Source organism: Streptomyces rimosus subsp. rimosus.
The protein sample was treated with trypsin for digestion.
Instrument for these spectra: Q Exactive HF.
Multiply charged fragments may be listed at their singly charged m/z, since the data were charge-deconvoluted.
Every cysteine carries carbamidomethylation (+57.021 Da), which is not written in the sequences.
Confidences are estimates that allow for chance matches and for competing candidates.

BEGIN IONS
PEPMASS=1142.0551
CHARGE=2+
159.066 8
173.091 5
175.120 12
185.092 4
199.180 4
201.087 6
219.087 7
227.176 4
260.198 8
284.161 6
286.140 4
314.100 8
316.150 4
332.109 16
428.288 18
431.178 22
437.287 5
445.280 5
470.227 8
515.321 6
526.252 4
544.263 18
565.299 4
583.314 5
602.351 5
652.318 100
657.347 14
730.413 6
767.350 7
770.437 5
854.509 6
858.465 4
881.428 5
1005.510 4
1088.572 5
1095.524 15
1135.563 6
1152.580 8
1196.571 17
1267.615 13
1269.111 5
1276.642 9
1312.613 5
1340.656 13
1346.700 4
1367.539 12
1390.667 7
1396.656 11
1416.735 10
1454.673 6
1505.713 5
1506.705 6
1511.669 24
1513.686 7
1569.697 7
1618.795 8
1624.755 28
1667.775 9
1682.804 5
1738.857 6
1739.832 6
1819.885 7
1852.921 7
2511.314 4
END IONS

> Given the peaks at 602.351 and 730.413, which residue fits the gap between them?
The observed gap, 128.062, agrees with the residue mass of glutamine (Q), 128.059.

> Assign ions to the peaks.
{"y4": 428.288, "y12": 1340.656, "y12-64": 1276.642, "b5-18": 470.227, "y2": 260.198, "y10": 1152.580, "y15-64": 1618.795, "y14": 1569.697, "y17": 1852.921, "y14-64+i": 1506.705, "y13": 1454.673, "b3-18": 284.161, "y5": 515.321, "y10-17": 1135.563, "y7": 730.413, "b6-18": 583.314, "y6": 602.351, "y15": 1682.804, "y14-64": 1505.713, "y10-64": 1088.572, "y8": 858.465, "b2-18": 185.092, "int(VEG)": 286.140, "y9": 1005.510}

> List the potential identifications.
  TTVEGLLDNGMFM[+15.9949]QQSSPALK - very high